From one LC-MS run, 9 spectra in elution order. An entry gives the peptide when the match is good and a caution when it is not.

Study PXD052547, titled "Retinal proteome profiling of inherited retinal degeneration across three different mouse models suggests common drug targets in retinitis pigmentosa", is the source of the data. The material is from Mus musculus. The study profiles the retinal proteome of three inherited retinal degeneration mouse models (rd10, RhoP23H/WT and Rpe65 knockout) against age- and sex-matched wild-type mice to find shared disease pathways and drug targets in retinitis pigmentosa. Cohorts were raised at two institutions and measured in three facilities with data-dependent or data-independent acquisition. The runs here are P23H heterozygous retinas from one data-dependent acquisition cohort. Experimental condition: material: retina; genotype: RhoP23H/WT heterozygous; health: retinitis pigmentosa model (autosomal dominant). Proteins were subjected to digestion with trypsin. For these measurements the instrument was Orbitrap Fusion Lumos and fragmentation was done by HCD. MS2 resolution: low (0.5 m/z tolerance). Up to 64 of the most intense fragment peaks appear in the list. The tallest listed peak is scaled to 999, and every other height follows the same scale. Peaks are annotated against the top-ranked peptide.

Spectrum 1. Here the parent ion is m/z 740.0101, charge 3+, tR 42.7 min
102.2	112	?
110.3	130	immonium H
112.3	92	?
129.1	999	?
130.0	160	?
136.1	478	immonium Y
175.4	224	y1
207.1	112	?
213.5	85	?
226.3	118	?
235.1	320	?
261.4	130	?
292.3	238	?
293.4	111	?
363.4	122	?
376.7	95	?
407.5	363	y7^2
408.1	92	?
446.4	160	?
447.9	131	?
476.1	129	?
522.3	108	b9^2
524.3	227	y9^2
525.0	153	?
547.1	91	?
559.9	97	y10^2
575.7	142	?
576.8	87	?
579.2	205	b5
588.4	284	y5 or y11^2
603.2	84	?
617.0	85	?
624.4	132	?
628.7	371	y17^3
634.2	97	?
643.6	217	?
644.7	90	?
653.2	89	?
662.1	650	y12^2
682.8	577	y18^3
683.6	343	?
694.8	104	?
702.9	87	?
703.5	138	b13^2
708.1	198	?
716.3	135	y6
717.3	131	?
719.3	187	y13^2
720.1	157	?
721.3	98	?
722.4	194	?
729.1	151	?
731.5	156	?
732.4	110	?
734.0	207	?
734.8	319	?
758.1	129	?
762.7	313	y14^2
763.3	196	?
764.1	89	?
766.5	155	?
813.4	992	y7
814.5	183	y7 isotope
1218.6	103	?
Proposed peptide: GDYKDN(deam)SDFGAPHPQVQSVR
Probability correct: 70%
Alternative assignments: GDYKDNSDFGAPHPQVQSVR selected as M+1, probability 20%
Species: Mus musculus
Measured neutral mass: 2217.008 Da

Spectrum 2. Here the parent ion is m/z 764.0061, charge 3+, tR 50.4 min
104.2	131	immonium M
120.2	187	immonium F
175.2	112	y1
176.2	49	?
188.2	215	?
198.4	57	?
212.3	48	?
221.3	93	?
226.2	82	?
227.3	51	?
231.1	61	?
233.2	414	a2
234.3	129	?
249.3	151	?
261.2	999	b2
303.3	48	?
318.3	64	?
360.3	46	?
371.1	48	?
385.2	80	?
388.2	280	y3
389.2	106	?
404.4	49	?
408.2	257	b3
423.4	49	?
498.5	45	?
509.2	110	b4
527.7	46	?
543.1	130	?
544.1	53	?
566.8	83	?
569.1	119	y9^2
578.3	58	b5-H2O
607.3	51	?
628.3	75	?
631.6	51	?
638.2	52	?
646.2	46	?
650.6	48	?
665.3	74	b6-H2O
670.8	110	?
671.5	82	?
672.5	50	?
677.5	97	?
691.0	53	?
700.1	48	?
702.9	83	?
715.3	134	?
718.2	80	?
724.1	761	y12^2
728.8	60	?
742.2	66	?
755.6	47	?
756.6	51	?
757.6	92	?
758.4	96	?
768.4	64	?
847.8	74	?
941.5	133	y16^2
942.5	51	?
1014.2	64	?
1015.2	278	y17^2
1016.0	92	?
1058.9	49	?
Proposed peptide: MEFTSSC(cam)PNVSERNFDNVR selected as M+1
Probability correct: 85%
Intensity explained: 52%
Bonds covered: 7 of 18
Species: Mus musculus
Measured neutral mass: 2288.996 Da (M+1 peak)

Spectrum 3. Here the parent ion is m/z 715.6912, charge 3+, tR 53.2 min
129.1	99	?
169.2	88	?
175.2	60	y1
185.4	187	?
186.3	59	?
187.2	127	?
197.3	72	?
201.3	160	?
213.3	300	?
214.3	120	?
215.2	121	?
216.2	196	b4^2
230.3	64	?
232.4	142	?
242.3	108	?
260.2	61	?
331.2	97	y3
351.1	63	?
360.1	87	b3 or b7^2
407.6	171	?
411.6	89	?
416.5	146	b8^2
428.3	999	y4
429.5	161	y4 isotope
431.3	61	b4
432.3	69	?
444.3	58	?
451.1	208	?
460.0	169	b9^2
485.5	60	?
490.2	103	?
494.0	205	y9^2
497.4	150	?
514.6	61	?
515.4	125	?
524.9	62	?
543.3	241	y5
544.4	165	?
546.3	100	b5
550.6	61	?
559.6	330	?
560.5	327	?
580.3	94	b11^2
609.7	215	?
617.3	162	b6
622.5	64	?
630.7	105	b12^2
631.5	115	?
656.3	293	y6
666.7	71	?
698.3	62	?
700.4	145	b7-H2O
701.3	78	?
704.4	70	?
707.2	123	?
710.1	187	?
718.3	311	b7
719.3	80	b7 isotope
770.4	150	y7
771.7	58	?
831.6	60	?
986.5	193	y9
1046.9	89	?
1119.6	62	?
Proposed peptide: KAC(cam)ADATLSQITN(deam)NIDPVGR
Probability correct: 65%
Alternative assignments: KAC(cam)ADATLSQITNN(deam)IDPVGR, probability 25%
Species: Mus musculus
Measured neutral mass: 2144.052 Da

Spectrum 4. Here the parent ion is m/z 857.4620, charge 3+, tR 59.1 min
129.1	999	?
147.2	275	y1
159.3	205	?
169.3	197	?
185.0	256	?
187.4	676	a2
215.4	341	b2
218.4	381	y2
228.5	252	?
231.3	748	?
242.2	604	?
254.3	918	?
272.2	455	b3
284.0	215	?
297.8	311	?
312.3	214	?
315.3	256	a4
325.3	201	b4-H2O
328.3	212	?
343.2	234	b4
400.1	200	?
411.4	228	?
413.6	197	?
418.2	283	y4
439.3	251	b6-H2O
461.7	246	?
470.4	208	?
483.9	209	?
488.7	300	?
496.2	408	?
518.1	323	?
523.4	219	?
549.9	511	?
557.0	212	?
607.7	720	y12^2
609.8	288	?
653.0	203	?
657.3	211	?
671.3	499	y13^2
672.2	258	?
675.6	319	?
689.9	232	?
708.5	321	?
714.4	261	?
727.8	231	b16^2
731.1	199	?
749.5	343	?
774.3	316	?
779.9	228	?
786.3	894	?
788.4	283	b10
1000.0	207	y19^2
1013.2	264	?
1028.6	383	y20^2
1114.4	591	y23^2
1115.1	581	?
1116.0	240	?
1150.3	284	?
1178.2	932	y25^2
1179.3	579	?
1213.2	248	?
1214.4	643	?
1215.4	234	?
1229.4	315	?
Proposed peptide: LTGAGGGGC(cam)GITLLKPGLEQATVEAAK selected as M+1
Probability correct: 90%
Intensity explained: 31%
Bonds covered: 12 of 26
Species: Mus musculus
Measured neutral mass: 2569.364 Da (M+1 peak)

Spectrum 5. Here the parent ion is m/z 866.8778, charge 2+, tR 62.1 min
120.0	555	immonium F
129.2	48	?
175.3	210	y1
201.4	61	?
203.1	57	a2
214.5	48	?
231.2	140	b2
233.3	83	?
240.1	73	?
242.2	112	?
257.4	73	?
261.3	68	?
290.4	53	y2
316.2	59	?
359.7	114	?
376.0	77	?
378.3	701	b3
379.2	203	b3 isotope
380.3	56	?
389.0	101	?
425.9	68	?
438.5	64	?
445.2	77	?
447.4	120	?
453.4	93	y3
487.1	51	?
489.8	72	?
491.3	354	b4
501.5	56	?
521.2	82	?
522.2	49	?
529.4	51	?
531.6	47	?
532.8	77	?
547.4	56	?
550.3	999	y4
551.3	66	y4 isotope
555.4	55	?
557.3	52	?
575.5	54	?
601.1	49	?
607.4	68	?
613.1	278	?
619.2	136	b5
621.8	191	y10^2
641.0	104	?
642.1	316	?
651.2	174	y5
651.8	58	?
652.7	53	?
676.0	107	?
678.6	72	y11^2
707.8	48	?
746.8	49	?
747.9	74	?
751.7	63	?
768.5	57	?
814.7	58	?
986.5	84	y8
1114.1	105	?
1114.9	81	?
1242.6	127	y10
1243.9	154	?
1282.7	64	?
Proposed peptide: DDFLQQN(deam)GYTPYDR
Probability correct: 98%
Mass error: +2.0 ppm
Intensity explained: 53%
Bonds covered: 10 of 13
Species: Mus musculus
Measured neutral mass: 1731.741 Da

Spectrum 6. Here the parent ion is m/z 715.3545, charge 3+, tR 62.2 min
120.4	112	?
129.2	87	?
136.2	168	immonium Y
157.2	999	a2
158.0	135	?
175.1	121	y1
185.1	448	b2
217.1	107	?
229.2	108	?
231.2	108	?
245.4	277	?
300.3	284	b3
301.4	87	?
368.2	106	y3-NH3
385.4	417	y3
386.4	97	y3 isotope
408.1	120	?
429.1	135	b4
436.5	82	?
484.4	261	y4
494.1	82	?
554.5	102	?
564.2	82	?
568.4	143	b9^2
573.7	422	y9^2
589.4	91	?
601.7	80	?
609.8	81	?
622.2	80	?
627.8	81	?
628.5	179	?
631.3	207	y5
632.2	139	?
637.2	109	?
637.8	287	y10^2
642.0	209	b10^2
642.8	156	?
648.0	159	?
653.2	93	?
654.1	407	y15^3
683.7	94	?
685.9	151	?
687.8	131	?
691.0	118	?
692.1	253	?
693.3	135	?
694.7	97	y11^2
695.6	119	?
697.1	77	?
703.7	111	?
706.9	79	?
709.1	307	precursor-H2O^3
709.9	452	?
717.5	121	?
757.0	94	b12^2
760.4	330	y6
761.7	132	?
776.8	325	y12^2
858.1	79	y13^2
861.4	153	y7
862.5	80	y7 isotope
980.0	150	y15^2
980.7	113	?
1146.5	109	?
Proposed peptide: ALDEYYDKHFTEFVPLR selected as M+1
Probability correct: 90%
Intensity explained: 56%
Bonds covered: 14 of 16
Species: Mus musculus
Measured neutral mass: 2143.042 Da (M+1 peak)

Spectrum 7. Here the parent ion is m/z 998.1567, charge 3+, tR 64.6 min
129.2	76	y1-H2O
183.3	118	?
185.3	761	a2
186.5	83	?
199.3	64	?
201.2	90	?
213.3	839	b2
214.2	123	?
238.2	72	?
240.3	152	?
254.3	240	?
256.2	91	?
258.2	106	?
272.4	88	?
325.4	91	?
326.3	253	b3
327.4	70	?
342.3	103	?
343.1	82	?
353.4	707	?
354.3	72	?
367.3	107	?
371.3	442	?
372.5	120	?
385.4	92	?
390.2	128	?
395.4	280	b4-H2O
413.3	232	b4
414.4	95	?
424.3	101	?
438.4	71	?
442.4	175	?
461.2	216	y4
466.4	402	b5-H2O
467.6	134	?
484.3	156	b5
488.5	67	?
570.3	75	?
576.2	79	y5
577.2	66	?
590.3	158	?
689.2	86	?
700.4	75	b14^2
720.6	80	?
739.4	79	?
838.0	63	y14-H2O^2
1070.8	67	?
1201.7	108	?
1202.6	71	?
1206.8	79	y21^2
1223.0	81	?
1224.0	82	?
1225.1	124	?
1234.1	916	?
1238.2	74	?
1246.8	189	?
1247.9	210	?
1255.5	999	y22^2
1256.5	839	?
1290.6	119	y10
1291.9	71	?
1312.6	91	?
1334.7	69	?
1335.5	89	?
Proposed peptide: VIISAPSADAPMFVM(ox)GVNHEK(carb)YDNSLK
Probability correct: 20%
Alternative assignments: VIISAPSADAPM(ox)FVMGVNHEK(carb)YDNSLK, probability 5%
Measured neutral mass: 2991.448 Da

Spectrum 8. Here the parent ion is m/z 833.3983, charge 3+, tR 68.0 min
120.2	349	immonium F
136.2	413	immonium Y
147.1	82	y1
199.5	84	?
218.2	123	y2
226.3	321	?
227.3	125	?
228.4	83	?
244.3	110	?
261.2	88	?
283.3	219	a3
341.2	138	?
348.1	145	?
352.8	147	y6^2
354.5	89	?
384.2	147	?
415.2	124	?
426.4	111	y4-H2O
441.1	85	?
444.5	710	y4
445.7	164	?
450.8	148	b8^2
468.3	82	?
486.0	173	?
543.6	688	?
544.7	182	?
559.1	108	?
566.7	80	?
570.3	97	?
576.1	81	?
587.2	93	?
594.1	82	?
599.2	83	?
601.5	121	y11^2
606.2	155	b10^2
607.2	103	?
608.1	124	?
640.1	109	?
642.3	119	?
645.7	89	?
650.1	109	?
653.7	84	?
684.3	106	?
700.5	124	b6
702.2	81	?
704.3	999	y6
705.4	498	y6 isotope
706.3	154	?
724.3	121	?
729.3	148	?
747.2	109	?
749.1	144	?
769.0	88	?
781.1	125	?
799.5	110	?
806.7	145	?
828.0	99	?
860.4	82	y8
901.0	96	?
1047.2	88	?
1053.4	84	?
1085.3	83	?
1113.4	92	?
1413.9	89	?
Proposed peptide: RGPFELEAFYSDPQ(deam)GVPYPEAK
Probability correct: 40%
Alternative assignments: RGPFELEAFYSDPQGVPYPEAK selected as M+1, probability 35%
Measured neutral mass: 2497.173 Da

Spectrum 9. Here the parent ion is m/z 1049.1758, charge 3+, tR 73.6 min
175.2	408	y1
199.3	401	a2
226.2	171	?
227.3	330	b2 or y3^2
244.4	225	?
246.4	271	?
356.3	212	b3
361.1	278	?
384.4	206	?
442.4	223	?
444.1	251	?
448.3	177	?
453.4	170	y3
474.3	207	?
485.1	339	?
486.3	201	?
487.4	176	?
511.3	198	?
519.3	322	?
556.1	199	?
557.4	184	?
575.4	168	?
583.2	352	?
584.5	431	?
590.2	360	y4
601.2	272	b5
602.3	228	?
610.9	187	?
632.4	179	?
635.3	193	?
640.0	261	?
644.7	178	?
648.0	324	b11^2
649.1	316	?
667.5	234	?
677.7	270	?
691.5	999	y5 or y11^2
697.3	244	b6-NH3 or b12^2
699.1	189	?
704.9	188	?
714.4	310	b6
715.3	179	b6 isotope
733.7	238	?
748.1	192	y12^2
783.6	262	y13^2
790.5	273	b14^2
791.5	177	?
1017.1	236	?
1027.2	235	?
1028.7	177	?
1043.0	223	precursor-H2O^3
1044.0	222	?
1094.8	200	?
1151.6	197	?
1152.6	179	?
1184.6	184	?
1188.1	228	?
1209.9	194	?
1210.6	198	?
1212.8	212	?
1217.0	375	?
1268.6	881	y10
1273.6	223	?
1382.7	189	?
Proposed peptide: LLEMNLM(ox)HAPQVADAILGNQMFTHYDR selected as M+1
Probability correct: 75%
Alternative assignments: LLEMNLM(ox)HAPQVADAILGN(deam)QMFTHYDR, probability 5%
Measured neutral mass: 3144.506 Da (M+1 peak)